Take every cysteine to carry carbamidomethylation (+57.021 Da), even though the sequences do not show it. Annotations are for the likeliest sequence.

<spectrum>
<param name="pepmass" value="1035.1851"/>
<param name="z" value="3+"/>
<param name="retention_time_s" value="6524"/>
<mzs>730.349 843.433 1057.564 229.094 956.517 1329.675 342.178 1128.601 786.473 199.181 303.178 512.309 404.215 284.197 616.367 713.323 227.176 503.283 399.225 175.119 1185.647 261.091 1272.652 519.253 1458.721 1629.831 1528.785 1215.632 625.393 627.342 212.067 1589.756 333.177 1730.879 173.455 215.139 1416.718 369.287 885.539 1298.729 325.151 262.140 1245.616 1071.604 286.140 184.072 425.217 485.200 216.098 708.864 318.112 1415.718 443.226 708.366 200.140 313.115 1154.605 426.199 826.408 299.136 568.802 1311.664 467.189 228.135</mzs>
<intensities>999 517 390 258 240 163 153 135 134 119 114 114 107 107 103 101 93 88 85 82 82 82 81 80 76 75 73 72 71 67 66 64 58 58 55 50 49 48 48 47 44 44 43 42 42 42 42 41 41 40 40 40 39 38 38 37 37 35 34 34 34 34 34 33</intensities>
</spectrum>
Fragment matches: 175.119 (y1), 199.181 (a2), 215.139 (TI internal), 216.098 (TN internal), 227.176 (b2), 261.091 (ME internal), 284.197 (b3), 286.140 (GID internal), 299.136 (PNS internal), 303.178 (y3), 318.112 (MEG internal), 399.225 (IGID internal), 485.200 (PNSEG internal), 512.309 (b5), 519.253 (y5), 625.393 (b6), 713.323 (y7-17), 730.349 (y7), 826.408 (y8-17), 843.433 (y8), 956.517 (y9), 1057.564 (y10), 1128.601 (y11), 1215.632 (y12), 1245.616 (b12), 1272.652 (y13), 1311.664 (y14-18), 1329.675 (y14), 1415.718 (b14), 1416.718 (b14 M+1), 1458.721 (y15), 1589.756 (y16)
Putative IDs:
- IIGIDLGTTNSCVAVMEGGSATIIPNSEGAR (confidence 0.99)
Modified residues: only the fixed ones | Monoisotopic mass: 3102.5325 Da | Intensity explained: 67% | Backbone bonds with an ion: 19 of 30 | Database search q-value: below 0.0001 | Protein: Chaperone protein DnaK (dnaK, Q8RH05) | Location: 4-34 | Taxon: Fusobacterium nucleatum | Observed mass: 3102.533 Da

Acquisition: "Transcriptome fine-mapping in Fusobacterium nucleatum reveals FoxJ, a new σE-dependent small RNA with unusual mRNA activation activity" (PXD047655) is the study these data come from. The biological material was derived from Fusobacterium nucleatum subsp. nucleatum ATCC 23726. The sample: strain: ATCC 23726; material: cells; genome: NZ_CP028109.1. Proteins were cut into peptides with trypsin. Fragmentation by HCD; spectra measured on Orbitrap Fusion.